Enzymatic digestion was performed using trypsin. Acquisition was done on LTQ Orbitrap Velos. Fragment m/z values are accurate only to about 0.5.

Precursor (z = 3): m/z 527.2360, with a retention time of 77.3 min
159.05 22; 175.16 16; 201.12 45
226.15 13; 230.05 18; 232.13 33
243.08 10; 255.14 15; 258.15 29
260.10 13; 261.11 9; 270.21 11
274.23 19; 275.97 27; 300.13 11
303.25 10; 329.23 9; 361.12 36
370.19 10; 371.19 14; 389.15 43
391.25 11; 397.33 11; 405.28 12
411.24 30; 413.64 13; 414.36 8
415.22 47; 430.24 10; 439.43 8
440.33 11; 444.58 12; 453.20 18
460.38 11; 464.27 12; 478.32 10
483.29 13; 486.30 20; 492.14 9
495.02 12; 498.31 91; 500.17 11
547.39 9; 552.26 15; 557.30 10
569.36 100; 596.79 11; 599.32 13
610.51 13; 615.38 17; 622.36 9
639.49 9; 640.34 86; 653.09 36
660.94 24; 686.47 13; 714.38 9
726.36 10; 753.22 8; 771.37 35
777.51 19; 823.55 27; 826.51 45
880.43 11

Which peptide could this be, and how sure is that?
C[Carbamidomethyl]DLYSGLGDTHEGR
Est. probability: 99%

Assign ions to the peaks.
[(175.16, "y1+"), (232.13, "y2+"), (361.12, "y3+ or a3+"), (371.19, "b3-H2O+"), (389.15, "b3+"), (405.28, "b7++"), (498.31, "y4+"), (552.26, "b4+"), (599.32, "y5+"), (610.51, "b11++"), (653.09, "y12++"), (714.38, "y6+"), (771.37, "y7+")]

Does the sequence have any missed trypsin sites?
No missed cleavages.

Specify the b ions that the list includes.
b3, b4, b7 and b11.

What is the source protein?
Uncharacterized protein (CGC20_35455, A0A504XXG2), residues 281 to 294 (shared; other genes: 2).

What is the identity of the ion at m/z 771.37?
The signal at m/z 771.37 corresponds to y7+, namely the last 7 residues (GDTHEGR), charge 1+.